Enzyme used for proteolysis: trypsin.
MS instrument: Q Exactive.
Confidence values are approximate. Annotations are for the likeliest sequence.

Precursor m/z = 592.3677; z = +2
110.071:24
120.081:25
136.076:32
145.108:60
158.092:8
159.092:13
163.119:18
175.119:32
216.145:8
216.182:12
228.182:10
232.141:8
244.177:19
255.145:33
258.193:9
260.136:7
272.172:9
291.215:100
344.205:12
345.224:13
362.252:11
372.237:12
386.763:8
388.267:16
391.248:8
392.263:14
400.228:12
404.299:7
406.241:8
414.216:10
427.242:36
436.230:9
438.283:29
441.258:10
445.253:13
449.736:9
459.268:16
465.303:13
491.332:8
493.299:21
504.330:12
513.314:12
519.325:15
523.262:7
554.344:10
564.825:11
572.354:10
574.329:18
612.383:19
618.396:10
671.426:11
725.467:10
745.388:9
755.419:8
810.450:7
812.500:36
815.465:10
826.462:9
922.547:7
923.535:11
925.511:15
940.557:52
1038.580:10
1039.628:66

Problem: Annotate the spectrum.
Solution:
  175.119 y1
  272.172 y2
  400.228 y4
  513.314 y5
  612.383 y6
  725.467 y7
  812.500 y8
  940.557 y9
  244.177 b1
  372.237 b2
  459.268 b3
  572.354 b4
  671.426 b5
  158.092 y1-NH3
  255.145 y2-NH3
  922.547 y9-H2O
  923.535 y9-NH3
  441.258 b3-H2O
  554.344 b4-H2O
  216.182 a1
  145.108 whole tag

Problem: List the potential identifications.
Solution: [iTRAQ4plex]-VQSLVLGAPR [99%]

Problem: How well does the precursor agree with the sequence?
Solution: Error +0.2 ppm vs. calculated m/z 592.3676.

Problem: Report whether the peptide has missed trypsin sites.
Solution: None present.

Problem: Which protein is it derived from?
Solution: Integrin alpha-M (Itgam, P05555), residues 416 to 425 (shared; other genes: 7).